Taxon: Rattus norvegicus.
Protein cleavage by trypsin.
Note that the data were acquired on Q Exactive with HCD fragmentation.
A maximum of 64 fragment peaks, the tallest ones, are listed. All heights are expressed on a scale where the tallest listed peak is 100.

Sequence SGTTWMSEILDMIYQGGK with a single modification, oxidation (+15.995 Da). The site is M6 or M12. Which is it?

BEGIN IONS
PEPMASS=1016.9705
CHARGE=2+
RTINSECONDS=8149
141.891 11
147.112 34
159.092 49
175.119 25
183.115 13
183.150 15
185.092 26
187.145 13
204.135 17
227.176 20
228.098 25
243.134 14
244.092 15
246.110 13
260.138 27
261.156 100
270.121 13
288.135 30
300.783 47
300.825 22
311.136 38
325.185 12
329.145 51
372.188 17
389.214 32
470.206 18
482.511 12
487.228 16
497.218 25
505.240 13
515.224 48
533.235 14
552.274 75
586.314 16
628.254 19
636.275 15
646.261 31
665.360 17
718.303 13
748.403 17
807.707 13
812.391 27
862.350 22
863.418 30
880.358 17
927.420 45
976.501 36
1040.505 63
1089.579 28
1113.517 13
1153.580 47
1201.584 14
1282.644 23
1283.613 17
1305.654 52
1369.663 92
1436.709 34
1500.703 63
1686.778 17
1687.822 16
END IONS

M12 bears the modification, and the peptide is SGTTWMSEILDM[Oxidation]IYQGGK. Ion evidence (y9 at 1040.505, y10 at 1153.580 and y12 at 1369.663) fits M12, not M6.

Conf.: very strong
Ion assignments:
147.112 → y1 +K
204.135 → y2 +G
261.156 → y3 +G
389.214 → y4 +Q
552.274 → y5 +Y
665.360 → y6 +I
812.391 → y7 +M[Oxidation]
927.420 → y8 +D
1040.505 → y9 +L
1153.580 → y10 +I
1282.644 → y11 +E
1369.663 → y12 +S
1500.703 → y13 +M
1686.778 → y14 +W
246.110 → b3 +SGT
533.235 → b5 +TW
880.358 → b8 +MSE
372.188 → y4-NH3
863.418 → y8-CH4SO
976.501 → y9-CH4SO
1436.709 → y13-CH4SO
228.098 → b3-H2O
329.145 → b4-H2O
515.224 → b5-H2O
646.261 → b6-H2O
862.350 → b8-H2O
505.240 → a5
227.176 → int. IL
243.134 → int. EI
260.138 → int. TW-CO
270.121 → int. TW-H2O
288.135 → int. TW
159.092 → W immonium